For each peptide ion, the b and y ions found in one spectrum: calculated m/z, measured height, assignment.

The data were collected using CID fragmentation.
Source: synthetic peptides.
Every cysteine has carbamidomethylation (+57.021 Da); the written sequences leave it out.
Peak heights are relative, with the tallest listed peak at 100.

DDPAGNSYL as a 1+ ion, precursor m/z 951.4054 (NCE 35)
721.352|100 (y7)
820.311|98 (b8)
657.247|38 (b7)
570.215|20 (b6)
553.262|15 (y5)
836.378|3 (y8)
456.173|2 (b5)
496.240|2 (y4)
624.299|1 (y6)
399.151|1 (b4)
382.197|1 (y3)
295.165|1 (y2)
328.114|1 (b3)

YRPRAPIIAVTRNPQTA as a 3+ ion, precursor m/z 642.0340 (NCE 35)
802.965|100 (y15++)
803.470|100 (b14++)
569.348|32 (b10++)
754.944|26 (b13++)
787.406|24 (y7)
619.872|21 (b11++)
957.511|18 (y9)
886.474|17 (y8)
519.814|16 (b9++)
697.923|14 (b12++)
287.166|13 (b4++)
320.172|12 (b2)
427.753|12 (b7++)
416.214|11 (y4)
867.500|10 (b15++)
530.257|10 (y5)
592.343|8 (y11++)
686.358|8 (y6)
1070.595|7 (y10)
484.295|6 (b8++)
1280.732|6 (y12)
741.415|6 (b6)
322.685|6 (b5++)
573.326|5 (b4)
854.500|3 (b7)
371.211|3 (b6++)
443.741|2 (y8++)
191.103|2 (y2)
417.224|2 (b3)
394.206|2 (y7++)
1351.769|2 (y13)
479.259|2 (y9++)
967.584|1 (b8)
918.024|1 (b16++)
881.016|1 (y16++)
1038.621|1 (b9)
1183.679|1 (y11)
1238.737|1 (b11)
1137.689|1 (b10)
209.116|1 (b3++)
644.363|1 (b5)

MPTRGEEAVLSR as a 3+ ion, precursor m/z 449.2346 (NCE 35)
607.828|100 (y11++)
430.727|33 (y8++)
375.235|22 (y3)
559.302|21 (y10++)
474.303|11 (y4)
486.234|9 (b9++)
486.249|9 (b4)
545.341|6 (y5)
401.182|6 (b7++)
262.151|6 (y2)
542.776|4 (b10++)
872.393|3 (b8)
237.655|2 (y4++)
175.119|2 (y1)
674.383|2 (y6)
543.271|2 (b5)
336.660|2 (b6++)
586.292|2 (b11++)
672.313|2 (b6)
801.356|2 (b7)
402.217|1 (y7++)
229.101|1 (b2)
273.174|1 (y5++)
971.461|1 (b9)
188.121|1 (y3++)
243.628|1 (b4++)
272.139|1 (b5++)
337.695|1 (y6++)
860.447|1 (y8)
803.426|1 (y7)